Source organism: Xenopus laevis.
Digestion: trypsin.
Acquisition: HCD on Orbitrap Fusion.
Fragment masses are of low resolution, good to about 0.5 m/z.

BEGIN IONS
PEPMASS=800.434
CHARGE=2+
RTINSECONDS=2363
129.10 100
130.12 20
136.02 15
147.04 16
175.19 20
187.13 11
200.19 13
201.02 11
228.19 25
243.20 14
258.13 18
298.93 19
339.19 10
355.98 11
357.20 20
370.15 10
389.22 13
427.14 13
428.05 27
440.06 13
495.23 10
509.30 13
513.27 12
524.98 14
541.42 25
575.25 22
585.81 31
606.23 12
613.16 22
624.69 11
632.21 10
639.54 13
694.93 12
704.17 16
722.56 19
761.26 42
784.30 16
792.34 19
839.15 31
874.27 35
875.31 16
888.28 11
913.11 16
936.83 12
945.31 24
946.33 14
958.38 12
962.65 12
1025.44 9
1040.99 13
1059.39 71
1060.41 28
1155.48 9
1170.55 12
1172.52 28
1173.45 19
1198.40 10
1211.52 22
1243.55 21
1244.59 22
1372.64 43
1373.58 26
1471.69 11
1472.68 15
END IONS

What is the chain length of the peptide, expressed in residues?
15 residues in total.

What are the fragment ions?
y1 +K 147.04 | y3 +LE 389.22 | y5 +GE 575.25 | y6 +E 704.17 | y7 +G 761.26 | y8 +L 874.27 | y9 +A 945.31 | y10 +N 1059.39 | y11 +I 1172.52 | y12 +A 1243.55 | y13 +E 1372.64 | y14 +V 1471.69 | b2 +KV 228.19 | b3 +E 357.20 | b4 +A 428.05 | b5 +I 541.42 | b8 +NAL 839.15 | b10 +GE 1025.44 | b12 +GE 1211.52 | y1-H2O 129.10 | y2-H2O 258.13 | y11-NH3 1155.48 | b3-H2O 339.19 | a2 200.19 | a5 or b10++ 513.27 | y8 M+1 875.31 | y9 M+1 946.33 | y10 M+1 1060.41 | y11 M+1 1173.45 | y13 M+1 1373.58

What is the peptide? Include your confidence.
  KVEAINALGEGELEK (99%)

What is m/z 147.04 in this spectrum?
m/z 147.04 represents y1, namely the last residue (K), charge 1+.

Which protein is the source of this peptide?
MGC78939 protein (st13.S, Q6DEC8), residues 116 to 130.

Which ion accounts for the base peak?
It is y1-H2O at m/z 129.10: the last residue (K), charge 1+ after loss of water.

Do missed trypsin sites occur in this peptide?
The peptide has 1, after K1.